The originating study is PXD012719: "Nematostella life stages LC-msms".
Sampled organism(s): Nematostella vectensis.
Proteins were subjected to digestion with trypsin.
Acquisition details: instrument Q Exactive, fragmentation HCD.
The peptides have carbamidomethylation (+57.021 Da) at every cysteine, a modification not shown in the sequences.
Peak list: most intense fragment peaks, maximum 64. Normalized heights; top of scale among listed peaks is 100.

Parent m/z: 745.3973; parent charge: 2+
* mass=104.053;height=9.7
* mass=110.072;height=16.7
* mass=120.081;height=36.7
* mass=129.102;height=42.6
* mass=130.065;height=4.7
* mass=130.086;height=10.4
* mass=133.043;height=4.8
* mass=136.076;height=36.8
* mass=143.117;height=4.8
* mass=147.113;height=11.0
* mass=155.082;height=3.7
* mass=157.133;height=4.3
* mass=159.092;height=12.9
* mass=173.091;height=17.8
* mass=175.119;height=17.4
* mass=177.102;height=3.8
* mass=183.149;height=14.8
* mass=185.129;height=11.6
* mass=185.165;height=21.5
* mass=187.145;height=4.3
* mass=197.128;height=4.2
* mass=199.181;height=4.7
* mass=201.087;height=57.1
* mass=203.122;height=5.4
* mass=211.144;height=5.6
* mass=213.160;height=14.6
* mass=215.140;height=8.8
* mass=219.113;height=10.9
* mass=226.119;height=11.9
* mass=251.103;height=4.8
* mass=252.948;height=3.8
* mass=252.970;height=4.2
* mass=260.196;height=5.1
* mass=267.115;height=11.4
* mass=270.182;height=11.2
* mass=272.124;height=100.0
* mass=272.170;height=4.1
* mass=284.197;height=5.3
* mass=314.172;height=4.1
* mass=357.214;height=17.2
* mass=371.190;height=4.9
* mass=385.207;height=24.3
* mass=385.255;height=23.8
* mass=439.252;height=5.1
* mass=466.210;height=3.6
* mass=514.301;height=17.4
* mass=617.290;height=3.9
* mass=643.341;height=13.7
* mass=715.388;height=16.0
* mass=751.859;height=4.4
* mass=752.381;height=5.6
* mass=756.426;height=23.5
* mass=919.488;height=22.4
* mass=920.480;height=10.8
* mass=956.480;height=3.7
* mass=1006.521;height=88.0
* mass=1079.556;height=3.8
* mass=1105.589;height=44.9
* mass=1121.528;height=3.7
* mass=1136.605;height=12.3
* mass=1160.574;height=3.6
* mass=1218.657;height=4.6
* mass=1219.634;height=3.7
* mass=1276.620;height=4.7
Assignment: AEALVSYLEEPLR
Reliability: confident, 99%
Also possible: none found
Formula: C67H108N16O22; Calculated mass: 1488.7824 Da; Matched intensity: 63%; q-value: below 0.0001; Source protein: Roadblock/LAMTOR2 domain-containing protein (NEMVEDRAFT_v1g233061, A7SDX4); Protein positions: 108-120; Organism: Nematostella vectensis; Neutral mass: 1488.780 Da; Order not fixed by the main ion series: A1-E2, P11-L12
Matched peaks: 272.124 [b3], 1006.521 [y8], 201.087 [b2], 1105.589 [y9], 136.076 [imm Y], 385.207 [b4], 385.255 [y3], 756.426 [y6], 919.488 [y7], 185.165 [LV-CO internal], 173.091 [a2], 175.119 [y1], 514.301 [y4], 357.214 [a4], 183.149 [PL-CO internal], 213.160 [LV internal], 643.341 [y5], 185.129 [AL internal], 211.144 [PL internal], 284.197 [ALV internal], 251.103 [SY internal], 157.133 [AL-CO internal], 314.172 [EAL internal]